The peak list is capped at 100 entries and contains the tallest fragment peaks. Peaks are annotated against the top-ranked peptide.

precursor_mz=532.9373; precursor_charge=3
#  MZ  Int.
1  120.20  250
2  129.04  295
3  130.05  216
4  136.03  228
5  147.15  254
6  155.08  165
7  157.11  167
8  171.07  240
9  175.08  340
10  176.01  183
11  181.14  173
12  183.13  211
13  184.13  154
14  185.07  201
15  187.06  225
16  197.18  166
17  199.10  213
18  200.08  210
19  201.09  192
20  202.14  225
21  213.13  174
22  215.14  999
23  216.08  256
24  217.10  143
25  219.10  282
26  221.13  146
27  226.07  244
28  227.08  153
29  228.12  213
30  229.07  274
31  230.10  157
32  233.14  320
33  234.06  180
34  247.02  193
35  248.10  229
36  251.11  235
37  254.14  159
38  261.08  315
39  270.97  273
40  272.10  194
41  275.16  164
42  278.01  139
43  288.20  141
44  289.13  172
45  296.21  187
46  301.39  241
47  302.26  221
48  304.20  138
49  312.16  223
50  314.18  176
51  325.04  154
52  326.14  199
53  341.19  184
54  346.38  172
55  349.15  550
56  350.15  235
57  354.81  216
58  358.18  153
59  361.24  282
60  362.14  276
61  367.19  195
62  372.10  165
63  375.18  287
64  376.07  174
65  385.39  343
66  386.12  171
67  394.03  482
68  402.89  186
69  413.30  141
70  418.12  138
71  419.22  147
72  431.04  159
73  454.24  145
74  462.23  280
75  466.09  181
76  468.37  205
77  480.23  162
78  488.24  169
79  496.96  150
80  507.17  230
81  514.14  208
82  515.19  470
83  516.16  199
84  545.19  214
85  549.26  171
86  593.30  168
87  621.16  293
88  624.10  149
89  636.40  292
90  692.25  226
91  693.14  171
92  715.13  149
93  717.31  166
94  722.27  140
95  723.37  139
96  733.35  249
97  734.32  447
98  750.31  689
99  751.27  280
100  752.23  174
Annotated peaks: y1 +K = 147.15, y2 +T = 248.10, y3 +T = 349.15, y3^2 = 175.08, y4 +I = 462.23, y5 +S = 549.26, y7 +NS = 750.31, b2 +DM = 247.02, b3 +M(ox) = 394.03, b4 +L = 507.17, b5 +N = 621.16, b6 +I = 734.32, y1-H2O = 129.04, y7 M+1 = 751.27
Best candidate: DMM(ox)LNIINSSITTK
Confidence: high, 95%
Close rivals: none
Modifications: oxidation on M3
Molecular formula: C66H117N17O24S2
Mass error: +0.1 ppm
Intensity explained: 21%
Bonds covered: 11 of 13
Order not shown by the fragments: D1-M2, N8-S9

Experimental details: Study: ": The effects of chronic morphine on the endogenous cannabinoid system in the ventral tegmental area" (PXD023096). The sample was prepared from Rattus norvegicus. Sample conditions: strain: Sprague Dawley; material: ventral tegmental area tissue; extract: RIPA lysate, SDS-PAGE in-gel trypsin digest. Data were collected on Orbitrap Fusion Lumos. Expect fragment mass errors of up to 0.5 m/z.